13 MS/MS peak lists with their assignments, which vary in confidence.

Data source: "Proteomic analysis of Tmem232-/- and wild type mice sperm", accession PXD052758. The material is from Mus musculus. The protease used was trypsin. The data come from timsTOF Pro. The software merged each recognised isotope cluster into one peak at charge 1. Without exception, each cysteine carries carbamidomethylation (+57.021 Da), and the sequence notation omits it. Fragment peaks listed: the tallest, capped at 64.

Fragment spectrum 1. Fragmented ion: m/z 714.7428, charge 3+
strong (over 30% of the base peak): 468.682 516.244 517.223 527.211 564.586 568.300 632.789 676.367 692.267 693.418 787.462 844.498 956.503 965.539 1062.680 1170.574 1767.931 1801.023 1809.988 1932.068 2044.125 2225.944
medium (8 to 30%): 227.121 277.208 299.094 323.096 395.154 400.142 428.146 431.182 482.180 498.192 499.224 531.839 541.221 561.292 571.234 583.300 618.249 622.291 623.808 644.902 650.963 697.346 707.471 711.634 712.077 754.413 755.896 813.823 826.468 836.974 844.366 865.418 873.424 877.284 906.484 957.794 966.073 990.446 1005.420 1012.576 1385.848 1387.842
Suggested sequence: VLEDNSVPQVKDIIFAVKK, probability 0.60
Assigned peaks:
y11++ 644.902
y12++ 693.418
y17++ 965.539
y12 1385.848
y16 1801.023

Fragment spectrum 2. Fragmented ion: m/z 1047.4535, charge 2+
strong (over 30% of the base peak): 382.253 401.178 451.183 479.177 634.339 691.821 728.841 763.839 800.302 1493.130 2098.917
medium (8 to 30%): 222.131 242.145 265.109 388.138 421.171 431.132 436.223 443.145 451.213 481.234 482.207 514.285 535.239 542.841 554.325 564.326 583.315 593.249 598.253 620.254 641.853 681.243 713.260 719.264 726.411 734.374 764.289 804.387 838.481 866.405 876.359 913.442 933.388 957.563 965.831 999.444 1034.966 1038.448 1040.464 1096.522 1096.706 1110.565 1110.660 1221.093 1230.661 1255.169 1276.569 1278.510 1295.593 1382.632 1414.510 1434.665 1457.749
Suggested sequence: ASYEFDSPFWDDISESAK, probability 0.60
Assigned peaks:
b4 451.183
b5 598.253
y6 634.339
b7 800.302
precursor-H2O++ 1038.448
y11-H2O 1276.569

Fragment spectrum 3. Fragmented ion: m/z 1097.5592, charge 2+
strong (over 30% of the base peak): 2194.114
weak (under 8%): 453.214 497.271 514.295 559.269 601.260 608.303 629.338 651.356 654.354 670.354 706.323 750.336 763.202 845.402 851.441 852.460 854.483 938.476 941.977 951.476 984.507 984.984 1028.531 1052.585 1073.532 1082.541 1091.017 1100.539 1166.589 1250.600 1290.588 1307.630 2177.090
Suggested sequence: NISNQLSIGTDISAEHPELR, probability 0.90
Assigned peaks:
y4-NH3 497.271
y4 514.295
y5 651.356
b6 670.354
y7 851.441
b8-H2O 852.460
y8 938.476
b10 1028.531
y10 1166.589
y11-NH3 1250.600
y12-NH3 1307.630
precursor 2194.114

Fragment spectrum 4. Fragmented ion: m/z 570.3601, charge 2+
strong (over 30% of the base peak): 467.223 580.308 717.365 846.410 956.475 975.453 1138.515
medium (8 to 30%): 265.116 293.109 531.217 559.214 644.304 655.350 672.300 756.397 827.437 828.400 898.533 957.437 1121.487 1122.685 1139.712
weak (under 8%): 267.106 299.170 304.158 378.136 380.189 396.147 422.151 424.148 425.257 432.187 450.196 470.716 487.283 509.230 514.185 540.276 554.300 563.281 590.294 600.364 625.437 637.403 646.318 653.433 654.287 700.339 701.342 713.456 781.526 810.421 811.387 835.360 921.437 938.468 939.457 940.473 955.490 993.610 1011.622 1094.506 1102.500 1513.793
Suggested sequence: KIANLLKPDK, probability 0.90
Assigned peaks:
y4 487.283
y5 600.364
a6 625.437
b6 653.433
y6 713.456
b7 781.526
y8 898.533
b9 993.610
y9 1011.622
precursor 1139.712

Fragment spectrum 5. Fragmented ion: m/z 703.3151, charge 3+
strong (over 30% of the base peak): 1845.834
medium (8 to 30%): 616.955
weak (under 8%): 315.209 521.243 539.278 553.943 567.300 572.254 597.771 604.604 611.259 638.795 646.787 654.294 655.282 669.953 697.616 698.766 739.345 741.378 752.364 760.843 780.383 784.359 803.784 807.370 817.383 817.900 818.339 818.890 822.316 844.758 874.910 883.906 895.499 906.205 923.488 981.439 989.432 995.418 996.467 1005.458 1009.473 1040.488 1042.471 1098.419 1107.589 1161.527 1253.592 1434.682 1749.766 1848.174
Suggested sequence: FDPDLDLDHPGFSDQAYR, probability 0.90
Assigned peaks:
y11++ 646.787
y17+++ 654.294
y6 739.345
y13++ 760.843
y14++ 817.383
y15++ 874.910
y9 1040.488
y16 1845.834

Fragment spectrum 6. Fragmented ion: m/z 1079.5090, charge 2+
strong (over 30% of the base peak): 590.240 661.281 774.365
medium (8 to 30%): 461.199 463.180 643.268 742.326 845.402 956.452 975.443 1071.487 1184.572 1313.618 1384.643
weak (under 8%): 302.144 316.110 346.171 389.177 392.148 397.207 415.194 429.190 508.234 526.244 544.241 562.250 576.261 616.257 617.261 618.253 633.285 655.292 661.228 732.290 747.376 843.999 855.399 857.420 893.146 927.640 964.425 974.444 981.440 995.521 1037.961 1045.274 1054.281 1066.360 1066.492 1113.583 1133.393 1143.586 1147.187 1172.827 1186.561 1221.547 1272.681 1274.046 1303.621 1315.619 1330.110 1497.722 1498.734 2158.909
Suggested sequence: STDPM(ox)TPAVFLHALDM(ox)SHR, probability 0.35
Assigned peaks:
y5-H2O 643.268
y5 661.281
y6 774.365
y7 845.402
y8-H2O 964.425
b12 1313.618
b13 1384.643
b14 1497.722
b14 isotope 1498.734

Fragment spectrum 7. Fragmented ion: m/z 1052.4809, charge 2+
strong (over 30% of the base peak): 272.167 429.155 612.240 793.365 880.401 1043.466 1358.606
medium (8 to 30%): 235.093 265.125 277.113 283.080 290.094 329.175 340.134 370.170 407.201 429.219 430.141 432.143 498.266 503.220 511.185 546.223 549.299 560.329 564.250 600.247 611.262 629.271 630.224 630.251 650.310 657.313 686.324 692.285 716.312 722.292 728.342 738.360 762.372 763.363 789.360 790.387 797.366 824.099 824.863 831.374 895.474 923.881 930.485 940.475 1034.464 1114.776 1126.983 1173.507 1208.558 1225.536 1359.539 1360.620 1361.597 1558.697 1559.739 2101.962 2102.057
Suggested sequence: QGCTVTVSDLYSMNFEPR, probability 0.90
Assigned peaks:
y2 272.167
b4-H2O 429.155
b4-NH3 430.141
b6-H2O 629.271
b6-NH3 630.251
b7-H2O 728.342
y6 793.365
y7 880.401
y8 1043.466
y11 1358.606
y13 1558.697

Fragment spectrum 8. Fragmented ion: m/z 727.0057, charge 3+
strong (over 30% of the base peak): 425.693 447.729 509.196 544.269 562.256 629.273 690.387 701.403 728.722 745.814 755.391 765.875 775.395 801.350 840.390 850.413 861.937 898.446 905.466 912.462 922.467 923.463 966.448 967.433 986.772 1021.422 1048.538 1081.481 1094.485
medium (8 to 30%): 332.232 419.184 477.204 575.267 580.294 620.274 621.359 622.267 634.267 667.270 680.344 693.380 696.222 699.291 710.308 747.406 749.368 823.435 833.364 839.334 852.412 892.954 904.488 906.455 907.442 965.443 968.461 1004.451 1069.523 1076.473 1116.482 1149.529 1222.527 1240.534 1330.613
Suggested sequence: TKYWELTYEDCMDLLAK, probability 0.90
Assigned peaks:
y10-H2O++ 620.274
y10++ 629.273
y6 690.387
y7 850.413
b7 922.467
y8 965.443
y9-H2O 1076.473
y9 1094.485
y10-NH3 1240.534

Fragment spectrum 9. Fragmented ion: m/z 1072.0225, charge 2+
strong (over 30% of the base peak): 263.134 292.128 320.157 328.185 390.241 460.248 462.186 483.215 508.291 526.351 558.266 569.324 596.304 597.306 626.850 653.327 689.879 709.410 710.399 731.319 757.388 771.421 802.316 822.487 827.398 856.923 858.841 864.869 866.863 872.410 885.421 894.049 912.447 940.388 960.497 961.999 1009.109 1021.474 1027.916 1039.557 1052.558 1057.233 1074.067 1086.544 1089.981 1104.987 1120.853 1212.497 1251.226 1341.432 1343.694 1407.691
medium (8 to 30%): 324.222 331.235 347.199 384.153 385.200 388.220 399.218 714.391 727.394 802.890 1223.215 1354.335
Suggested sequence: GYVYIIGGFDSVDYFNSVK, probability 0.90
Assigned peaks:
b3 320.157
b4 483.215
b5 596.304
y6 757.388
y7 872.410
y16++ 912.447
y17++ 961.999

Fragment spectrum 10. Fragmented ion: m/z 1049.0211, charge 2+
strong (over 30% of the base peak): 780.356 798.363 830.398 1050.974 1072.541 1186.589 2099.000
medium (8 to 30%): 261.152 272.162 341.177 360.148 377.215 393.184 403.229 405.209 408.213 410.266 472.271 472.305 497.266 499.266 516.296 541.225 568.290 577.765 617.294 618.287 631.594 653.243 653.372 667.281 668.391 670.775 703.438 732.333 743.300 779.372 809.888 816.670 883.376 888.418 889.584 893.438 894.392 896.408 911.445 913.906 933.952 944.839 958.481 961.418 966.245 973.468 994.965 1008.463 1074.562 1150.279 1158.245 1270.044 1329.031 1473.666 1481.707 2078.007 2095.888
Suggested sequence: LGSFETYINPPVWEGYPK, probability 0.90
Assigned peaks:
a4 377.215
b4 405.209
int. FETY 541.225
b6-H2O 617.294
int. PVWEGY 732.333
y6 779.372
b7-H2O 780.356
b7 798.363
b8-H2O 893.438
b8 911.445
y8-NH3 958.481
b9-NH3 1008.463
y9 1072.541
y10 1186.589

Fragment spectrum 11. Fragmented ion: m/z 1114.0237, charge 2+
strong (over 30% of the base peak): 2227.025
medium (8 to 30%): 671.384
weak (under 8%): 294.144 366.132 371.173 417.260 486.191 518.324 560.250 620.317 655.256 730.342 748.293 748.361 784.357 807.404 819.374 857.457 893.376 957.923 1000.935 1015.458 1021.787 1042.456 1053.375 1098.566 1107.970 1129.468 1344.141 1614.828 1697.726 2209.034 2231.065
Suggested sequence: NQQDGQLEESPGSWPGAGTIR, probability 0.90
Assigned peaks:
b3 371.173
b4 486.191
y7 671.384
b7 784.357
y8 857.457
b9 1042.456
y11 1098.566
b10 1129.468
precursor 2227.025

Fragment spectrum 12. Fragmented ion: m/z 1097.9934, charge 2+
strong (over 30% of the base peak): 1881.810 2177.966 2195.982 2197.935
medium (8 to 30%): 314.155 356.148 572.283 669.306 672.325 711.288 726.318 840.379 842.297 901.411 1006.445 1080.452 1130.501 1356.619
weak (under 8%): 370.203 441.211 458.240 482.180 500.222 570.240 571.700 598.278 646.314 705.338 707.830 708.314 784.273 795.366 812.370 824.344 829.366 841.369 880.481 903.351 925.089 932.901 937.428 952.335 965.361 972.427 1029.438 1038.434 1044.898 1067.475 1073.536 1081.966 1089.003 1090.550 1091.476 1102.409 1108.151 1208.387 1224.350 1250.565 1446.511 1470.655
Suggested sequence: ALEPEEGNPQTEAQENGPER, probability 0.90
Assigned peaks:
y4-NH3 441.211
y4 458.240
y5 572.283
b6 669.306
b7-H2O 708.314
b7 726.318
y7-NH3 812.370
y7 829.366
b8 840.379
y17-NH3++ 932.901
b9 937.428
precursor-H2O++ 1089.003
y10 1130.501
y17 1881.810

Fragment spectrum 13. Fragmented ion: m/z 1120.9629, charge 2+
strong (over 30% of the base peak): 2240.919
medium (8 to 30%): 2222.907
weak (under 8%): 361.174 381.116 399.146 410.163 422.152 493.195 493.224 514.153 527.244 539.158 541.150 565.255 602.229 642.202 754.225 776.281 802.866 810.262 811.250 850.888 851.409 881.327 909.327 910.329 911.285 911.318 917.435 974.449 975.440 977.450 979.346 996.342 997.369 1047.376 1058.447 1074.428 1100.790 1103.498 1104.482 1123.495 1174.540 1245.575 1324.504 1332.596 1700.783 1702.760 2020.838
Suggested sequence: YGCCPDGVSAAEGPQQAGCTR, probability 0.99
Assigned peaks:
b3 381.116
y4 493.224
b4 541.150
b7 810.262
y17++ 850.888
b8 909.327
b8 isotope 910.329
y8 917.435
y9 974.449
b9 996.342
y10 1103.498
y11 1174.540
y12 1245.575
b13 1324.504
y13 1332.596
y17 1700.783
y19 2020.838
precursor 2240.919